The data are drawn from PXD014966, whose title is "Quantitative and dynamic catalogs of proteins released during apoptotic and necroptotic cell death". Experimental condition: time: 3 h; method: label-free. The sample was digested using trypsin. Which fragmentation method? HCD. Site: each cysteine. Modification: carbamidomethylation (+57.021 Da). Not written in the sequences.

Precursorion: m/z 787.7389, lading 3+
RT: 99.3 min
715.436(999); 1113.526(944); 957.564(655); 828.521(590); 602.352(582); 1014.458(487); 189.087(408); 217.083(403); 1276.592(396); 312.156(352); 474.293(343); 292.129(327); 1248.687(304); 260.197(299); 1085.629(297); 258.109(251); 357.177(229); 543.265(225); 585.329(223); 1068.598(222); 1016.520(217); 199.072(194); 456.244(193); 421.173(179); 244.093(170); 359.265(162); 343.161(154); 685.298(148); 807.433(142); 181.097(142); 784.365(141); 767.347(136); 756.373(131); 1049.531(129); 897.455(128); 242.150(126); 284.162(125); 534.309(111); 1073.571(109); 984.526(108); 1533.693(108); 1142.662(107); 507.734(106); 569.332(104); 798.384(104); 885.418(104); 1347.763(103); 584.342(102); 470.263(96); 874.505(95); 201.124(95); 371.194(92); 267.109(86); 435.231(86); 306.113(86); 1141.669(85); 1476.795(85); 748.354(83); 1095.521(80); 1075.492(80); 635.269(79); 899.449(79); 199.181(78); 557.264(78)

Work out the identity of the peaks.
189.087 → a(2)
199.072 → b(2)-H2O
201.124 → internal-LS
217.083 → b(2)
242.150 → internal-IQ
244.093 → internal-QD
258.109 → internal-QE
260.197 → y(2)
267.109 → internal-HE
292.129 → internal-YQ
306.113 → internal-SM[Oxidation]A
312.156 → b(3)-H2O
343.161 → internal-QDV
357.177 → internal-IQD
359.265 → y(3)
371.194 → internal-QEL
421.173 → internal-YQE
456.244 → internal-IQDV
470.263 → internal-LIQD
474.293 → y(4)
507.734 → b(9)++
534.309 → y(9)-H2O++
557.264 → b(10)++
584.342 → y(5)-H2O
585.329 → y(5)-NH3
602.352 → y(5)
635.269 → b(6)
715.436 → y(6)
748.354 → b(7)
767.347 → b(13)++
807.433 → y(13)++
828.521 → y(7)
885.418 → b(8)
957.564 → y(8)
984.526 → y(17)-CH4SO++
1014.458 → b(9)
1016.520 → y(17)++
1049.531 → b(10)-CH4SO
1068.598 → y(9)-NH3
1085.629 → y(9)
1095.521 → b(10)-H2O
1113.526 → b(10)
1248.687 → y(10)
1276.592 → b(11)
1347.763 → y(11)
1476.795 → y(12)
1533.693 → b(13)

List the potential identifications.
DTLSM[Oxidation]AIHEVYQELIQDVLK - almost certain

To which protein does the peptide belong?
Differentially expressed in FDCP 6 homolog (DEF6, Q9H4E7), residues 200 to 219.